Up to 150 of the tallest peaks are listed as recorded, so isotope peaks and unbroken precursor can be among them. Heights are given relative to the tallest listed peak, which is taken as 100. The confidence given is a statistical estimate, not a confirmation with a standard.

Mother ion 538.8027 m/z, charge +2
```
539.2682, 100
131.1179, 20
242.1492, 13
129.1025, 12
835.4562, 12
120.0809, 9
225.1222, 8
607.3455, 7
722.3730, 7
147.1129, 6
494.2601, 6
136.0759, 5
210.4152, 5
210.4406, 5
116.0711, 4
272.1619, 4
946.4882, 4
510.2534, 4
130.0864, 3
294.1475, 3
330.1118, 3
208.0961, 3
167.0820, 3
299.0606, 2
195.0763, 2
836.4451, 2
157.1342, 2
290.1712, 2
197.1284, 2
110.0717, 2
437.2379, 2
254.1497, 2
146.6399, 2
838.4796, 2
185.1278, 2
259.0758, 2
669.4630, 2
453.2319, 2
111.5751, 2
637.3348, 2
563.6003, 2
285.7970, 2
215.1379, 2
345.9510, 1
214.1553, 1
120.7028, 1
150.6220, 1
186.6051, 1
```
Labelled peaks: 147.11 -> y1, 290.17 -> y2, 437.24 -> y3, 494.26 -> y4, 607.35 -> y5, 722.37 -> y6, 835.46 -> y7, 242.15 -> b2, 129.10 -> y1-H2O, 130.09 -> y1-NH3, 272.16 -> y2-H2O, 946.49 -> y8-NH3, 225.12 -> b2-NH3, 453.23 -> b4-NH3, 214.16 -> a2, 120.08 -> immonium F
Potential peptides:
1. LQLDLGFE[+14.0157]K: highly likely
Backbone bonds with an ion: 7 of 8; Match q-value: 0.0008; Measured neutral mass: 1075.591 Da; Residues the ladder does not order: L1-Q2

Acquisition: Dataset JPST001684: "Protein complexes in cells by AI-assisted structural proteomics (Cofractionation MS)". organism=Bacillus subtilis subsp. subtilis str. 168. Conditions of this sample: strain: 168. Proteolysis was carried out with trypsin. Instrument | Q Exactive.